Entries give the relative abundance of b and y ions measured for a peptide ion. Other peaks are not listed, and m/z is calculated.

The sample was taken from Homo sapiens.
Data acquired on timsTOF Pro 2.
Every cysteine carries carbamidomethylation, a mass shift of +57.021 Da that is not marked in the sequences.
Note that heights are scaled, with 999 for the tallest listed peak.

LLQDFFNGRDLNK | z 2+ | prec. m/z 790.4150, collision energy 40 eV
355.234(883) b3
470.261(999) b4
489.267(695) y4
617.329(627) b5
702.389(804) y6
816.432(737) y7
963.501(591) y8
1110.569(366) y9
1206.590(335) b10
1353.655(67) y11

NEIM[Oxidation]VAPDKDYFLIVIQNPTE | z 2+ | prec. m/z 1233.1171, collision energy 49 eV
346.161(580) y3
460.204(999) y4
588.262(722) y5
674.318(628) b6
701.346(385) y6
800.415(790) y7
913.499(648) y8
1014.492(344) b9
1439.651(88) b12
1552.735(520) b13
1665.819(67) b14

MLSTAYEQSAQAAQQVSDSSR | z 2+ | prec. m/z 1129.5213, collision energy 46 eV
262.151(53) y2
349.183(337) y3
433.212(561) b4
464.210(272) y4
551.242(401) y5
650.310(652) y6
667.312(999) b6
778.369(577) y7
796.355(892) b7
906.428(224) y8
924.413(556) b8
977.465(716) y9
1011.445(460) b9
1048.502(619) y10
1082.482(411) b10
1176.560(390) y11
1210.541(507) b11
1247.597(320) y12
1281.578(523) b12
1334.630(523) y13
1352.615(780) b13
1462.688(331) y14
1591.731(491) y15

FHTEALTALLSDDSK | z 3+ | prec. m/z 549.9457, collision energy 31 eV
234.145(480) y2
389.203(350) y7^2
515.225(240) b4
551.231(270) y5
586.262(199) b5
664.315(999) y6
699.346(353) b6
777.399(182) y7
848.436(353) y8
871.431(201) b8
949.484(340) y9

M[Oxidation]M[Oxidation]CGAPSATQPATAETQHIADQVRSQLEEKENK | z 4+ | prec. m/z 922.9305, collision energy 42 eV
390.198(653) y3
455.109(391) b3
512.130(423) b4
518.293(468) y4
583.167(446) b5
744.394(999) y12^2
1077.051(936) y18^2
1141.572(347) y19^2
1177.091(468) y20^2
1227.615(342) y21^2
1263.133(279) y22^2
1311.660(481) y23^2
1461.731(765) y26^2
1505.247(500) y27^2

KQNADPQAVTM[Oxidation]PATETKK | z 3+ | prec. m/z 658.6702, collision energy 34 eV
427.212(169) b8^2
461.239(364) y8^2
600.788(999) b11^2
774.436(284) y7
782.379(43) b7
853.416(159) b8
921.471(142) y8
952.485(509) b9
1022.519(291) y9
1121.587(331) y10

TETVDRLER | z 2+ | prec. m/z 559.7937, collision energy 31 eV
304.162(999) y2
417.246(419) y3
573.347(723) y4
688.374(333) y5
702.342(844) b6
787.442(253) y6
944.468(465) b8

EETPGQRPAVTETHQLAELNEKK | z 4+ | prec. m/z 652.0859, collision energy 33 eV
259.092(593) b2
605.333(674) y10^2
655.857(999) y11^2
760.420(517) y6
770.902(546) y13^2
831.457(540) y7
944.541(256) y8

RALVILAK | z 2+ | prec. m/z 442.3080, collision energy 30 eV
331.234(214) y3
341.230(143) b3
440.298(731) b4
444.318(108) y4
553.382(999) b5
666.466(684) b6
727.508(155) y7
737.503(136) b7

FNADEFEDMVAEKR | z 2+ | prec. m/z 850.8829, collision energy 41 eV
262.119(704) b2
303.214(316) y2
333.156(370) b3
432.257(404) y3
448.183(318) b4
503.294(629) y4
577.225(368) b5
602.362(430) y5
724.294(494) b6
733.403(704) y6
848.429(567) y7
853.336(277) b7
968.363(238) b8
977.472(999) y8
1099.404(166) b9
1124.541(443) y9
1253.583(331) y10
1269.509(217) b11
1368.610(391) y11
1439.647(212) y12
1526.647(393) b13

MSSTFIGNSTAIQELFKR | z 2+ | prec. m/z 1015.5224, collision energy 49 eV
554.228(600) b5
820.468(999) y6
933.552(115) y7
1192.668(590) y10
1306.711(311) y11
1363.733(459) y12

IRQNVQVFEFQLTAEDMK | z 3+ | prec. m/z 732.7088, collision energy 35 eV
270.192(354) b2
278.153(227) y2
306.185(480) b5^2
370.214(570) b6^2
393.180(242) y3
419.748(356) b7^2
468.229(219) y8^2
493.283(557) b8^2
512.294(306) b4
522.223(397) y4
541.763(152) y9^2
557.804(754) b9^2
593.260(559) y5
606.284(105) y10^2
611.362(478) b5
631.338(493) b10^2
679.818(152) y11^2
694.308(999) y6
695.367(302) b11^2
729.353(249) y12^2
739.421(255) b6
751.909(290) b12^2
802.433(313) b13^2
807.392(412) y7
837.952(193) b14^2
838.489(992) b7
935.450(302) y8
959.987(182) b16^2
985.558(287) b8
1025.507(279) b17^2
1082.519(397) y9
1114.600(214) b9
1211.561(439) y10
1261.669(156) b10
1358.630(154) y11
1457.698(120) y12
1585.757(19) y13

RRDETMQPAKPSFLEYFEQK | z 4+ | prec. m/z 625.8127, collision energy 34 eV
275.171(485) y2
279.143(821) b4^2
404.214(384) y3
428.236(635) b3
459.217(501) b7^2
552.274(368) y8^2
607.309(999) b10^2
658.327(704) b5
699.351(518) b12^2
708.364(190) y11^2
714.346(485) y5
772.886(518) b13^2
789.367(121) b6
792.409(530) y13^2
843.388(315) y6
893.949(526) b15^2
917.426(303) b7
956.472(505) y7
975.481(158) b16^2
1037.004(255) y17^2
1103.541(198) y8
1190.573(425) y9
1287.626(607) y10
1415.721(344) y11